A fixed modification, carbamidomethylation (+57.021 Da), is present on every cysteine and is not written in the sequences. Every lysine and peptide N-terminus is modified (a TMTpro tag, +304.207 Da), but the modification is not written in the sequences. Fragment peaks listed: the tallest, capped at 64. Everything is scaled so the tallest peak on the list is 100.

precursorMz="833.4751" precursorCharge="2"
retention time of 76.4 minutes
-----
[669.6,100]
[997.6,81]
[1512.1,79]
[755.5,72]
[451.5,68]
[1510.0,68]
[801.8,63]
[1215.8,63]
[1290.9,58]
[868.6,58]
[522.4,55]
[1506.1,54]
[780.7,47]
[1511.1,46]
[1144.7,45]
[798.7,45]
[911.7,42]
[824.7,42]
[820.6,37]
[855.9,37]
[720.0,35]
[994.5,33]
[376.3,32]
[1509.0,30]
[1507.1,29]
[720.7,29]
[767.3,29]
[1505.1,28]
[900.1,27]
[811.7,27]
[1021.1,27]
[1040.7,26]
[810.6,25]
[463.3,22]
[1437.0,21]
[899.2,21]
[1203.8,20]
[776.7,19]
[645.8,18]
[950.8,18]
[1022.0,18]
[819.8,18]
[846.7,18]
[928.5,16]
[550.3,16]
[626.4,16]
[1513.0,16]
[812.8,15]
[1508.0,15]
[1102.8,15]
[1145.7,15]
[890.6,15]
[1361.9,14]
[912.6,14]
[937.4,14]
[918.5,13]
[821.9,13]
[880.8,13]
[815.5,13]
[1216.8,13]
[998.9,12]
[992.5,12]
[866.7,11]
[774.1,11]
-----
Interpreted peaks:
- b1+, 376.3
- y1+, 451.5
- b2+, 463.3
- y2+, 522.4
- b3+, 626.4
- y3+, 669.6
- b4+, 755.5
- y4+, 798.7
- precursor-H2O++, 824.7
- b5+, 868.6
- y5+, 911.7
- y5+ 13C, 912.6
- b6+, 997.6
- y6+, 1040.7
- b7+, 1144.7
- b7+ 13C, 1145.7
- y7+, 1203.8
- b8+, 1215.8
- b8+ 13C, 1216.8
- y8+, 1290.9
Plausible peptides:
  ASYELEFAK, high
Chemical formula: C65[13C]14H122N12[15N]4O22
Explained intensity: 44%
Bonds covered: 8 of 8
From protein: GEM-interacting protein (GMIP, Q9P107)
Position in protein: 119-127
Taxon: Homo sapiens
Neutral mass: 1664.936 Da
Residues the ladder does not order: none

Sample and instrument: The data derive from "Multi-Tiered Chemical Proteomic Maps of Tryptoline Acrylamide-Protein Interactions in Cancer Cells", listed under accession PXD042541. Origin (species): Homo sapiens. Sample conditions: strain: Ramos; material: cells. Cleavage enzyme: trypsin. The technique used to fragment the peptides was CID. MS2 resolution: low (0.5 m/z tolerance).